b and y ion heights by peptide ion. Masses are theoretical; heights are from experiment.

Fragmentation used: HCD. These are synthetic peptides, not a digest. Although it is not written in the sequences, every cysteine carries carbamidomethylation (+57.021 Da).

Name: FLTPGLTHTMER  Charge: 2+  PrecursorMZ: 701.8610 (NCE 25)
    261.160   0.23 = b2
    362.207   0.14 = b3
    472.735   0.03 = y8^2
    521.261   1.00 = y9^2
    536.250   0.03 = y4
    571.785   0.59 = y10^2
    628.327   0.04 = y11^2
    629.366   0.02 = b6
    673.309   0.05 = y5
    774.356   0.07 = y6
    944.462   0.06 = y8
    1041.515   0.47 = y9
    1142.562   0.11 = y10

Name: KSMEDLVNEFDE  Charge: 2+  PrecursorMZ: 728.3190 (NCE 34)
    148.060   0.65 = y1
    216.134   0.03 = b2
    263.087   1.00 = y2
    347.175   0.05 = b3
    352.668   0.01 = b6^2
    402.202   0.03 = b7^2
    410.156   0.22 = y3
    459.223   0.04 = b8^2
    476.217   0.13 = b4
    523.745   0.12 = b9^2
    539.198   0.02 = y4
    591.244   0.28 = b5
    653.241   0.04 = y5
    704.328   0.47 = b6
    752.310   0.01 = y6
    803.397   0.58 = b7
    865.394   0.01 = y7
    917.440   0.24 = b8
    1046.482   0.33 = b9
    1193.551   0.06 = b10
    1308.578   0.03 = b11

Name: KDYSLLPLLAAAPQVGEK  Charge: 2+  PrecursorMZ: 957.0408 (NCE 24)
    147.113   0.04 = y1
    244.129   0.05 = b2
    276.155   0.02 = y2
    333.177   0.07 = y3
    407.193   0.03 = b3
    494.225   0.03 = b4
    607.309   0.13 = b5
    657.357   0.22 = y6
    720.393   0.84 = b6
    728.394   0.10 = y7
    799.431   0.11 = y8
    817.445   0.02 = b7
    870.468   0.17 = y9
    930.529   0.05 = b8
    983.552   0.09 = y10
    1043.614   0.11 = b9
    1096.636   0.03 = y11
    1114.651   0.08 = b10
    1185.688   0.04 = b11
    1193.689   1.00 = y12
    1256.725   0.10 = b12
    1306.773   0.15 = y13
    1419.857   0.03 = y14
    1506.889   0.02 = y15
    1580.905   0.02 = b15

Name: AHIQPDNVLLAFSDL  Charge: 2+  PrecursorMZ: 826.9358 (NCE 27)
    132.102   0.11 = y1
    209.103   0.10 = b2
    247.129   0.30 = y2
    322.187   0.11 = b3
    334.161   0.35 = y3
    388.688   0.02 = b7^2
    438.222   0.25 = b8^2
    450.246   0.31 = b4
    481.229   0.40 = y4
    494.764   0.71 = b9^2
    551.306   1.00 = b10^2
    552.266   0.21 = y5
    586.825   0.78 = b11^2
    660.359   0.10 = b12^2
    662.326   0.03 = b6
    665.350   0.11 = y6
    703.875   0.07 = b13^2
    761.388   0.02 = b14^2
    776.369   0.08 = b7
    778.435   0.04 = y7
    875.437   0.41 = b8
    877.503   0.01 = y8
    988.521   0.60 = b9
    1101.605   0.57 = b10
    1172.642   0.72 = b11
    1203.626   0.03 = y11
    1319.711   0.19 = b12
    1406.743   0.03 = b13
    1521.770   0.02 = b14

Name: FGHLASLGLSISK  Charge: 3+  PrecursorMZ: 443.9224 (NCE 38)
    147.113   0.30 = y1
    234.145   1.00 = y2
    342.156   0.53 = b3
    347.229   0.20 = y3
    434.261   0.58 = y4
    455.240   0.16 = b4
    526.277   0.17 = b5
    547.345   0.11 = y5
    604.366   0.45 = y6
    613.309   0.22 = b6
    717.451   0.04 = y7
    783.415   0.08 = b8

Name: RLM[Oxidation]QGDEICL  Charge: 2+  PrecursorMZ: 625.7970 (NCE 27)
    132.102   0.04 = y1
    270.192   0.01 = b2
    292.133   0.68 = y2
    359.171   0.03 = b6^2
    405.217   0.03 = y3
    417.228   0.05 = b3
    423.692   0.07 = b7^2
    480.234   0.04 = b8^2
    545.286   0.03 = b4
    560.250   0.03 = b9^2
    602.308   0.02 = b5
    717.335   0.09 = b6
    834.366   0.01 = y7
    846.377   0.58 = b7
    959.461   1.00 = b8
    1119.492   0.08 = b9

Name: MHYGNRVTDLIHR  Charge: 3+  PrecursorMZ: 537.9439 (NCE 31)
    175.119   0.12 = y1
    269.107   0.41 = b2
    380.171   0.02 = b6^2
    432.170   0.06 = b3
    562.320   0.01 = y9^2
    590.831   0.23 = y10^2
    594.285   0.01 = b10^2
    672.363   1.00 = y11^2
    740.892   0.17 = y12^2
    754.421   0.01 = y6
    853.489   0.02 = y7

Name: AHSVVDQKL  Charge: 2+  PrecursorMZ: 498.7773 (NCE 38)
    132.102   0.02 = y1
    209.103   1.00 = b2
    260.197   0.19 = y2
    296.135   0.28 = b3
    388.255   0.05 = y3
    395.204   0.11 = b4
    433.230   0.01 = b8^2
    463.259   0.03 = y8^2
    494.272   0.08 = b5
    503.282   0.05 = y4
    602.351   0.03 = y5
    609.299   0.12 = b6
    701.419   0.01 = y6
    737.358   0.03 = b7
    788.451   0.06 = y7

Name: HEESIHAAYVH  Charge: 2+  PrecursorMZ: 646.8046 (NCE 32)
    156.077   1.00 = y1
    255.145   0.15 = y2
    267.109   0.23 = b2
    367.167   0.05 = b6^2
    396.151   0.07 = b3
    402.685   0.20 = b7^2
    418.208   0.08 = y3
    438.204   0.47 = b8^2
    483.183   0.07 = b4
    489.246   0.06 = y4
    519.736   0.15 = b9^2
    560.283   0.09 = y5
    569.270   0.05 = b10^2
    596.267   0.11 = b5
    697.342   0.13 = y6
    733.326   0.12 = b6
    804.363   0.10 = b7
    875.401   0.16 = b8
    1026.500   0.10 = y9
    1038.464   0.25 = b9
    1137.532   0.27 = b10
    1155.543   0.10 = y10

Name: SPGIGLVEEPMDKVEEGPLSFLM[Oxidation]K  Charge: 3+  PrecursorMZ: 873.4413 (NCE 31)
    147.113   0.23 = y1
    185.092   0.30 = b2
    242.114   1.00 = b3
    294.148   0.27 = y2
    355.198   0.27 = b4
    407.232   0.21 = y3
    412.219   0.13 = b5
    525.303   0.13 = b6
    554.301   0.10 = y4
    624.372   0.14 = b7
    641.333   0.16 = y5
    753.414   0.11 = b8
    754.417   0.07 = y6
    791.395   0.08 = b15^2
    820.407   0.07 = y14^2
    851.470   0.11 = y7
    868.934   0.13 = y15^2
    882.457   0.24 = b9
    908.491   0.26 = y8
    989.496   0.08 = b19^2
    1037.534   0.18 = y9
    1047.510   0.16 = y18^2
    1110.550   0.08 = b11
    1132.563   0.14 = y20^2
    1166.576   0.14 = y10
    1265.645   0.12 = y11
    1393.740   0.08 = y12

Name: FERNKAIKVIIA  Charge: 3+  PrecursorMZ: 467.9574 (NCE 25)
    203.139   0.10 = y2
    277.118   0.01 = b2
    338.182   0.06 = b5^2
    364.257   0.01 = y7^2
    373.701   0.12 = b6^2
    430.243   0.05 = b7^2
    494.290   0.05 = b8^2
    543.386   0.02 = y5
    543.825   0.20 = b9^2
    547.262   0.02 = b4
    563.377   0.01 = y10^2
    600.367   1.00 = b10^2
    627.898   0.02 = y11^2
    656.471   0.06 = y6
    656.909   0.42 = b11^2
    675.357   0.05 = b5
    727.508   0.03 = y7
    746.394   0.01 = b6
    859.478   0.03 = b7
    987.573   0.01 = b8